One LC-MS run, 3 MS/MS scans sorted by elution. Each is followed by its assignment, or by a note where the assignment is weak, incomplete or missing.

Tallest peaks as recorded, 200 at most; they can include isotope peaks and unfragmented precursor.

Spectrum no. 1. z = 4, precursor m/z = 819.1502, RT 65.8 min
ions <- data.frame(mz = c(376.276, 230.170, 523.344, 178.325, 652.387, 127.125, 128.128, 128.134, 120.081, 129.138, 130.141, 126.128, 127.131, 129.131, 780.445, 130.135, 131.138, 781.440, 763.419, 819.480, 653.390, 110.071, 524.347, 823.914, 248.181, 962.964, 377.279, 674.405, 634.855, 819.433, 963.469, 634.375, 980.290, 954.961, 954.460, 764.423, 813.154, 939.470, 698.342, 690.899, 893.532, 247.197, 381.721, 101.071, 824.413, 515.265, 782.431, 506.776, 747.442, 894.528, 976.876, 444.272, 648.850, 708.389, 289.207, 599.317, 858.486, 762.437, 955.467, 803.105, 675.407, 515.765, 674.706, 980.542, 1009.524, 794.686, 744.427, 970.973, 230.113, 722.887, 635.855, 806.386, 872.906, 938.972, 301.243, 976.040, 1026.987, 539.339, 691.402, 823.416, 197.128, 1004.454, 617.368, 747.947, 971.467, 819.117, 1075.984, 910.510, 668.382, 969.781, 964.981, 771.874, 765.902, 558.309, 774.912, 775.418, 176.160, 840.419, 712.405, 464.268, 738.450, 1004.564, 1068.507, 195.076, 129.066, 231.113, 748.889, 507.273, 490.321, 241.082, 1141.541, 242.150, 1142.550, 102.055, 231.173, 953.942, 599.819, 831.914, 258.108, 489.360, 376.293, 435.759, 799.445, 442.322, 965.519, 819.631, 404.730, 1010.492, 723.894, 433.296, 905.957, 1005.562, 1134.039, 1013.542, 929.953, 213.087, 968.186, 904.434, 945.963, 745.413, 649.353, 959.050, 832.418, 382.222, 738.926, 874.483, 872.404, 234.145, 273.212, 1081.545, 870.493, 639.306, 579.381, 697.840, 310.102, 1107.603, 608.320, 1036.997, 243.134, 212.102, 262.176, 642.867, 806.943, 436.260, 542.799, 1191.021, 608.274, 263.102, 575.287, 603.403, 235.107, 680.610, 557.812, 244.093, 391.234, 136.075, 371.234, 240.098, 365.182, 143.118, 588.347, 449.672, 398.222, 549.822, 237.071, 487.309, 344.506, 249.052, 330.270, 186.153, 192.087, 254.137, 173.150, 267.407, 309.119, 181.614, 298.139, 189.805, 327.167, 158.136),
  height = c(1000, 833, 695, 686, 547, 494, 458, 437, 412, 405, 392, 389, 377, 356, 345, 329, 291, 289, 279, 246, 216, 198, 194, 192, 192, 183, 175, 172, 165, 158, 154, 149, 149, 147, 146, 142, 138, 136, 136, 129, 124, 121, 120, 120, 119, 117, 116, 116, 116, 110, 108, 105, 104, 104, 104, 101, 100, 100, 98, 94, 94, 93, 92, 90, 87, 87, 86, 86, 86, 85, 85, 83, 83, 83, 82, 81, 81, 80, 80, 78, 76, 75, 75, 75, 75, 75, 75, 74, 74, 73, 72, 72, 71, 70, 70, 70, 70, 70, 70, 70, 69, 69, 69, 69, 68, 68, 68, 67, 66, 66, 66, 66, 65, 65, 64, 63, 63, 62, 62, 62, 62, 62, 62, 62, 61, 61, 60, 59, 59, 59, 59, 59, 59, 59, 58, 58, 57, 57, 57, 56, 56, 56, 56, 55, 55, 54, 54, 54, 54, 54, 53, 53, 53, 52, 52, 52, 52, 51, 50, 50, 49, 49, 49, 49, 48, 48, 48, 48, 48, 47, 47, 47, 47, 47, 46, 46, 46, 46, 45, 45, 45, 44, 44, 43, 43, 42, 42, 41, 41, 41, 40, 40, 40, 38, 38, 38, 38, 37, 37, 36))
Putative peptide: [TMT6plex]-RRAGAEGSS[Phospho]NVFSMFDQTQIQEFK[TMT6plex] selected as M+2, probability 55% or [TMT6plex]-RRAGAEGS[Phospho]SNVFSMFDQTQIQEFK[TMT6plex] selected as M+2, probability 30%
Protein match: Myosin regulatory light chain 11 (Myl11, P97457); Species: Mus musculus
Matched peaks (best match): 376.276 [y1]; 230.170 [cleaved tag]; 523.344 [y2]; 652.387 [y3]; 127.125 [tag reporter]; 128.128 [tag reporter]; 128.134 [tag reporter]; 120.081 [immonium F]; 129.138 [tag reporter]; 130.141 [tag reporter]; 126.128 [tag reporter]; 127.131 [tag reporter]; 129.131 [tag reporter]; 780.445 [y4]; 130.135 [tag reporter]; 131.138 [tag reporter]; 763.419 [y4-NH3]; 653.390 [y3 13C]; 524.347 [y2 13C]; 377.279 [y1 13C]; 634.375 [y3-H2O]; 764.423 [y4-NH3 13C]; 939.470 [y13++]; 698.342 [b11++ 13C]; 893.532 [y5]; 381.721 [y4-H2O++]; 101.071 [immonium Q]; 894.528 [y5 13C]; 648.850 [b11-H3PO4++]; 599.317 [b10-H3PO4++]; 762.437 [y4-H2O]; 910.510 [b7-NH3]; 765.902 [b13-H3PO4++]; 464.268 [b7++]; 1004.564 [y6-NH3]; 102.055 [immonium E]; 231.173 [cleaved tag 13C]; 953.942 [b15++]; 599.819 [b10-H3PO4++ 13C]; 258.108 [internal GAE]; 435.759 [b6++]; 1005.562 [y6-NH3 13C]; 649.353 [b11-H3PO4++ 13C]; 382.222 [y4-H2O++ 13C]; 639.306 [b10-H2O++]; 697.840 [b11++]; 262.176 [y2++]; 436.260 [b6++ 13C]; 371.234 [b5++]; 240.098 [internal GAE-H2O]

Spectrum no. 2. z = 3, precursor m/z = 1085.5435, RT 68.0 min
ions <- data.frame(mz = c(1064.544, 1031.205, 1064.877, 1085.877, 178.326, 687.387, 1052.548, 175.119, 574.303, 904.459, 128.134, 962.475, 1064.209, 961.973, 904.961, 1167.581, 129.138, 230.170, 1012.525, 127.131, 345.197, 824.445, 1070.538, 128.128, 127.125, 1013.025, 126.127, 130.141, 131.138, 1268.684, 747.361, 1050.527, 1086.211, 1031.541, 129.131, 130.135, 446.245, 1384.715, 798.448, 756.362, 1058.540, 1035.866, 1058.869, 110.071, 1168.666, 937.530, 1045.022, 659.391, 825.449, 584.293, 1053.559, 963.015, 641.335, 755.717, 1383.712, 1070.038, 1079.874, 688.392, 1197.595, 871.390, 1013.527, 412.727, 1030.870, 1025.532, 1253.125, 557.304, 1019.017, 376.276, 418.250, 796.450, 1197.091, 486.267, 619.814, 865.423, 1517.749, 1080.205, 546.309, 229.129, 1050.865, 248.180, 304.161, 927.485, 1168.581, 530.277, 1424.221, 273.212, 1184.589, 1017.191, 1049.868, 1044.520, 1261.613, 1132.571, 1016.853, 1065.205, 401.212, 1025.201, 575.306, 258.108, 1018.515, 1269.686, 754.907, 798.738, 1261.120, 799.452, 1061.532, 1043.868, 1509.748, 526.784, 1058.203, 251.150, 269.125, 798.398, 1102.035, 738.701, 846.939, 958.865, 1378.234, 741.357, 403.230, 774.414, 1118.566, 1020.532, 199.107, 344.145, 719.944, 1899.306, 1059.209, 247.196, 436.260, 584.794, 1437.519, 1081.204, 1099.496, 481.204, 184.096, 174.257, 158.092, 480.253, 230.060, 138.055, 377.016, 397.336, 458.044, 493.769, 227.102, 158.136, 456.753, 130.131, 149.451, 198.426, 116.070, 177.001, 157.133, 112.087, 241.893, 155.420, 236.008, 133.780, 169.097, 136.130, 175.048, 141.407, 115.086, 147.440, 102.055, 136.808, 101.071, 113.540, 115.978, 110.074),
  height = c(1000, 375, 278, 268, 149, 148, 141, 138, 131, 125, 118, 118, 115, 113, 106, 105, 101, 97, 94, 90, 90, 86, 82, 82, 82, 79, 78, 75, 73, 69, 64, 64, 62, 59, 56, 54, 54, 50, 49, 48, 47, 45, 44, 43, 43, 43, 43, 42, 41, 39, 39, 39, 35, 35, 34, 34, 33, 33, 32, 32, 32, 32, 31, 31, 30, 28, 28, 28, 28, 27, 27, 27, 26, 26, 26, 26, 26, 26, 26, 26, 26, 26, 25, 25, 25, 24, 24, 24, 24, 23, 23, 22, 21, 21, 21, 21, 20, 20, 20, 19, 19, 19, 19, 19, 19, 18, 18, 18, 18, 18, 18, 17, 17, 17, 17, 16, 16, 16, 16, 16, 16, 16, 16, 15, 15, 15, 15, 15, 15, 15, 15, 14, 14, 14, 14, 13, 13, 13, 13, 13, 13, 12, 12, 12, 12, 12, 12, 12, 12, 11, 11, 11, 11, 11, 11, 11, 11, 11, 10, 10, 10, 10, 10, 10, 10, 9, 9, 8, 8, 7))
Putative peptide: [TMT6plex]-DTQLHLDDALRGQDDLK[Succinyl]EQLAM[Oxidation]VER, probability 90%
Molecular formula: C133[13C]4H225N38[15N]O50S; Protein match: Myosin-4 (Myh4, Q5SX39); Species: Mus musculus
Matched peaks: 687.387 [b4]; 1052.548 [b7]; 175.119 [y1]; 574.303 [b3]; 904.459 [b14++]; 128.134 [tag reporter]; 962.475 [b15++ 13C]; 1064.209 [precursor-CH4SO+++]; 961.973 [b15++]; 904.961 [b14++ 13C]; 1167.581 [b8]; 129.138 [tag reporter]; 230.170 [cleaved tag]; 1012.525 [y17-CH4SO++]; 127.131 [tag reporter]; 345.197 [b1]; 824.445 [b5]; 1070.538 [y18-CH4SO++ 13C]; 128.128 [tag reporter]; 127.125 [tag reporter]; 1013.025 [y17-CH4SO++ 13C]; 126.127 [tag reporter]; 130.141 [tag reporter]; 131.138 [tag reporter]; 1268.684 [y10-CH4SO]; 129.131 [tag reporter]; 130.135 [tag reporter]; 446.245 [b2]; 1384.715 [y11-CH4SO 13C]; 798.448 [y7-CH4SO]; 110.071 [immonium H]; 937.530 [b6]; 1045.022 [y17++ 13C]; 659.391 [a4]; 825.449 [b5 13C]; 584.293 [b8++]; 1053.559 [b7 13C]; 1383.712 [y11-CH4SO]; 1070.038 [y18-CH4SO++]; 1079.874 [precursor-NH3+++]; 688.392 [b4 13C]; 1197.595 [b18++ 13C]; 1013.527 [y17-CH4SO++ 13C2]; 412.727 [b5++]; 557.304 [y5-CH4SO]; 1019.017 [b16++ 13C]; 418.250 [a2]; 796.450 [a5]; 1197.091 [b18++]; 486.267 [y4-CH4SO]; 619.814 [b9++]; 1080.205 [precursor-NH3+++ 13C]; 546.309 [a3]; 304.161 [y2]; 927.485 [y8-CH4SO]; 1168.581 [b8 13C]; 1044.520 [y17++]; 1261.613 [b19++ 13C]; 1132.571 [b17++]; 575.306 [b3 13C]; 1018.515 [b16++]; 1269.686 [y10-CH4SO 13C]; 1261.120 [b19++]; 799.452 [y7-CH4SO 13C]; 526.784 [b7++]; 1102.035 [y18++]; 846.939 [b13++]; 403.230 [y3]; 344.145 [internal LDD]; 584.794 [b8++ 13C]; 481.204 [internal HLDD]; 158.092 [y1-NH3]; 480.253 [internal TQLH]; 130.131 [tag reporter]; 112.087 [immonium R-NH3]; 102.055 [immonium E]; 101.071 [immonium Q]

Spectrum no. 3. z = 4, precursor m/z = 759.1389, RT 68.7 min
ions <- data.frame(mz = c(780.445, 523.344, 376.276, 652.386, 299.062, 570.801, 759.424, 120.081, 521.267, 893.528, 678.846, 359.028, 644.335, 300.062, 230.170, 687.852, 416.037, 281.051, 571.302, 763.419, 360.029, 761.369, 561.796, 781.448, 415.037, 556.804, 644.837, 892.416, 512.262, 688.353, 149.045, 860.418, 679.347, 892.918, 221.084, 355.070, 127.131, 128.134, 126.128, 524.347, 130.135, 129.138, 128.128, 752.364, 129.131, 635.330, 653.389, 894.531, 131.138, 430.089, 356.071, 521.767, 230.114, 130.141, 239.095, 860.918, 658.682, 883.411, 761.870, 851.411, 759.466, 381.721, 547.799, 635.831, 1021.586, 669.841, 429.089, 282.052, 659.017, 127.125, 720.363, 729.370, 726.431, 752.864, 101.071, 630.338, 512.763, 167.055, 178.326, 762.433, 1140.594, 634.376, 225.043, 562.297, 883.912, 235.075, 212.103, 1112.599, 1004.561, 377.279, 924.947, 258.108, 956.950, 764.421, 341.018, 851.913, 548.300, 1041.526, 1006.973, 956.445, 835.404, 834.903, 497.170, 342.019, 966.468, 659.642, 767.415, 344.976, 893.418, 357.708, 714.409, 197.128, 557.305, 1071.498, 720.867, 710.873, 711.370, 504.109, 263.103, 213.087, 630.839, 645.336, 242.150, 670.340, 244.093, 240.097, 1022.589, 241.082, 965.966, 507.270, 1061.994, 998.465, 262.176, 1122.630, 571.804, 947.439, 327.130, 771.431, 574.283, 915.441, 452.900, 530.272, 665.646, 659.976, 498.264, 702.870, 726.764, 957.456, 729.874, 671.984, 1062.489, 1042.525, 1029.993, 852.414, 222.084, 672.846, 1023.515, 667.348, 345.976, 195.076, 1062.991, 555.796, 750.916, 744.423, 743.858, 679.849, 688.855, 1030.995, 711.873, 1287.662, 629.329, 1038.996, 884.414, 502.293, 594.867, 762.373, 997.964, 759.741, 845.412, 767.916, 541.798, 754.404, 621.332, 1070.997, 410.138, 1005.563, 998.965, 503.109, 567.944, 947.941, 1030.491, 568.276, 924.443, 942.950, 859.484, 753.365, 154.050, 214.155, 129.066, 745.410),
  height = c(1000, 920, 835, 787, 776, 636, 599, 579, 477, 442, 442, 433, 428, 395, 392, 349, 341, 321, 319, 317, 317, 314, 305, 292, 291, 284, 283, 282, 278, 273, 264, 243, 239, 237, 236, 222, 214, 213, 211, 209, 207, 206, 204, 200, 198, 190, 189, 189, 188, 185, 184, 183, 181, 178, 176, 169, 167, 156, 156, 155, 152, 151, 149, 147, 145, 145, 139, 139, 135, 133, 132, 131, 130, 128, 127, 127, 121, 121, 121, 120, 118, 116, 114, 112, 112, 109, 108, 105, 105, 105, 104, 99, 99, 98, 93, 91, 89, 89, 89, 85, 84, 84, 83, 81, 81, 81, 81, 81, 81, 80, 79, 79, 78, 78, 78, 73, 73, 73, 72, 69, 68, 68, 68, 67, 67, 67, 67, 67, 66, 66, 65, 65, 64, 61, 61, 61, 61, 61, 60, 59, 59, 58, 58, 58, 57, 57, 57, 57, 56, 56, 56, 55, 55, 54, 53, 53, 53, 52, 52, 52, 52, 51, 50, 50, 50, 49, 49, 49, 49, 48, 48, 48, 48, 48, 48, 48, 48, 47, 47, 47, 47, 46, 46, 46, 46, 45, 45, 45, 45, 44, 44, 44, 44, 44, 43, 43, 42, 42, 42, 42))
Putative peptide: [TMT6plex]-RAGAEGS[Dehydrated]SNVFSM[Oxidation]FDQTQIQEFK[TMT6plex], probability 45% or [TMT6plex]-RAGAEGSS[Dehydrated]NVFSM[Oxidation]FDQTQIQEFK[TMT6plex], probability 45%
Protein match: Myosin regulatory light chain 11 (Myl11, P97457); Species: Mus musculus
Matched peaks (best match): 780.445 [y4]; 523.344 [y2]; 376.276 [y1]; 652.386 [y3]; 570.801 [b10++]; 120.081 [immonium F]; 521.267 [b9++]; 893.528 [y5]; 678.846 [b12-H2O++]; 644.335 [b11++]; 230.170 [cleaved tag]; 687.852 [b12++]; 571.302 [b10++ 13C]; 763.419 [y4-NH3]; 761.369 [b13++]; 561.796 [b10-H2O++]; 781.448 [y4 13C]; 644.837 [b11++ 13C]; 892.416 [b15++]; 512.262 [b9-H2O++]; 688.353 [b12++ 13C]; 679.347 [b12-H2O++ 13C]; 892.918 [b15++ 13C]; 127.131 [tag reporter]; 128.134 [tag reporter]; 126.128 [tag reporter]; 524.347 [y2 13C]; 130.135 [tag reporter]; 129.138 [tag reporter]; 128.128 [tag reporter]; 752.364 [b13-H2O++]; 129.131 [tag reporter]; 635.330 [b11-H2O++]; 653.389 [y3 13C]; 894.531 [y5 13C]; 131.138 [tag reporter]; 521.767 [b9++ 13C]; 230.114 [internal QT]; 130.141 [tag reporter]; 883.411 [b15-H2O++]; 761.870 [b13++ 13C]; 381.721 [y4-H2O++]; 635.831 [b11-H2O++ 13C]; 1021.586 [y6]; 127.125 [tag reporter]; 752.864 [b13-H2O++ 13C]; 101.071 [immonium Q]; 512.763 [b9-H2O++ 13C]; 762.433 [y4-H2O]; 1140.594 [b10]; 634.376 [y3-H2O]; 562.297 [b10-H2O++ 13C]; 883.912 [b15-H2O++ 13C]; 235.075 [internal SM[Oxidation]]; 212.103 [internal QT-H2O]; 1112.599 [a10]; 1004.561 [y6-NH3]; 377.279 [y1 13C]; 258.108 [internal QE]; 956.950 [b16++ 13C]; 764.421 [y4-NH3 13C]; 1041.526 [b9]; 1006.973 [b17++]; 956.445 [b16++]; 835.404 [b14++ 13C]; 834.903 [b14++]; 497.170 [internal SM[Oxidation]FD]; 893.418 [b15++ 13C2]; 357.708 [b5++]; 714.409 [b5]; 1071.498 [b18++ 13C]; 263.103 [internal FD]; 645.336 [b11++ 13C2]; 242.150 [internal QI]; 244.093 [internal DQ]; 240.097 [internal QE-H2O]; 1022.589 [y6 13C]; 1061.994 [b18-H2O++]; 998.465 [b17-NH3++]; 262.176 [y2++]; 1122.630 [y7]; 571.804 [b10++ 13C2]; 947.439 [b16-H2O++]; 327.130 [internal AEGS[Dehydrated]]; 771.431 [b6]; 957.456 [b16++ 13C2]; 1062.489 [b18-H2O++ 13C]; 1042.525 [b9 13C]; 1023.515 [b9-H2O]; 1062.991 [b18-H2O++ 13C2]; 679.849 [b12-H2O++ 13C2]; 688.855 [b12++ 13C2]; 1287.662 [b11]; 884.414 [b15-H2O++ 13C2]; 502.293 [y6-H2O++]; 762.373 [b13++ 13C2]; 997.964 [b17-H2O++]; 754.404 [b6-NH3]; 1070.997 [b18++]; 410.138 [internal M[Oxidation]FD]; 1005.563 [y6-NH3 13C]; 998.965 [b17-NH3++ 13C]; 947.941 [b16-H2O++ 13C]; 753.365 [b13-H2O++ 13C2]; 214.155 [internal QI-CO]; 129.066 [internal AG]

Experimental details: The sample was sourced from Mus musculus. The study asks how the natural compound Corylin delays aging in mice, using proteome, phosphoproteome and lysine acetylome profiling of quadriceps, kidney and liver from male and female mice. Young, aged, and aged Corylin-treated mice are compared, with samples multiplexed by TMT 10-plex labeling alongside a pooled reference channel. These runs are the phosphoproteome part. The digestion used trypsin. Acquired on Orbitrap Fusion Lumos.